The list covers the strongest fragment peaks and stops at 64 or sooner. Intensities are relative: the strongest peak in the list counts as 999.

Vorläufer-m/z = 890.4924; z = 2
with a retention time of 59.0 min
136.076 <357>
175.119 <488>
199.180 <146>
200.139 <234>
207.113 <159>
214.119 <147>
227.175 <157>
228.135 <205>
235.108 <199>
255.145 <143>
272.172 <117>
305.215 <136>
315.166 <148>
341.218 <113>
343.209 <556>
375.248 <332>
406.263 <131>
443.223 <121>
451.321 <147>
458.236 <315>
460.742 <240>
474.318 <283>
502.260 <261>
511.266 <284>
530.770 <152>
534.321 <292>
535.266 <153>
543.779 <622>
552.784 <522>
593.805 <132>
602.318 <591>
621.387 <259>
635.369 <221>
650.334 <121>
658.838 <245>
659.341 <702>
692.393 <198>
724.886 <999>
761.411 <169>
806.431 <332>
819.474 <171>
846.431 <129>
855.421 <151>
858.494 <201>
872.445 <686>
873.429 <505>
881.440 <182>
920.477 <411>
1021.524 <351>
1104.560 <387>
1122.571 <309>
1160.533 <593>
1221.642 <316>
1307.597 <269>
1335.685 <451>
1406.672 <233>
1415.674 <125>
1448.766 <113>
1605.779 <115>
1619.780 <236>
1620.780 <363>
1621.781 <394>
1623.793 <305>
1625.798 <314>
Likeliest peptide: [+304.2071]-TQTGNNTTVNIIIS [confident, 99%]
Formula: C69[13C]7H131N19[15N]2O27
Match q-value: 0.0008
Source protein: Ryanodine receptor 2 (Ryr2, E9Q401)
Location: 3859-3872
Observed mass: 1778.970 Da
Stretches of unproven order: I12-S14
Fragment matches:
136.076 <357> [n/a]
175.119 <488> [n/a]
199.180 <146> [n/a]
200.139 <234> [n/a]
207.113 <159> [n/a]
214.119 <147> [n/a]
227.175 <157> [n/a]
228.135 <205> [n/a]
235.108 <199> [n/a]
255.145 <143> [n/a]
272.172 <117> [n/a]
305.215 <136> [cleaved tag]
315.166 <148> [n/a]
341.218 <113> [n/a]
343.209 <556> [n/a]
375.248 <332> [n/a]
406.263 <131> [b1]
443.223 <121> [n/a]
451.321 <147> [n/a]
458.236 <315> [n/a]
460.742 <240> [n/a]
474.318 <283> [n/a]
502.260 <261> [n/a]
511.266 <284> [n/a]
530.770 <152> [n/a]
534.321 <292> [b2]
535.266 <153> [n/a]
543.779 <622> [n/a]
552.784 <522> [n/a]
593.805 <132> [n/a]
602.318 <591> [n/a]
621.387 <259> [n/a]
635.369 <221> [b3]
650.334 <121> [n/a]
658.838 <245> [n/a]
659.341 <702> [n/a]
692.393 <198> [b4]
724.886 <999> [n/a]
761.411 <169> [n/a]
806.431 <332> [b5]
819.474 <171> [n/a]
846.431 <129> [n/a]
855.421 <151> [n/a]
858.494 <201> [n/a]
872.445 <686> [n/a]
873.429 <505> [n/a]
881.440 <182> [n/a]
920.477 <411> [b6]
1021.524 <351> [b7]
1104.560 <387> [b8-H2O]
1122.571 <309> [b8]
1160.533 <593> [n/a]
1221.642 <316> [b9]
1307.597 <269> [n/a]
1335.685 <451> [b10]
1406.672 <233> [n/a]
1415.674 <125> [n/a]
1448.766 <113> [b11]
1605.779 <115> [n/a]
1619.780 <236> [n/a]
1620.780 <363> [n/a]
1621.781 <394> [n/a]
1623.793 <305> [n/a]
1625.798 <314> [n/a]

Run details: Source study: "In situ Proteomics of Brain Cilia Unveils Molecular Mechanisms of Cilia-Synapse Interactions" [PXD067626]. Organism(s): Mus musculus. Recorded for this sample: extract: streptavidin-enriched biotinylated proteins; fraction: fraction 6. The enzyme used for digestion was trypsin. Fragmentation | HCD.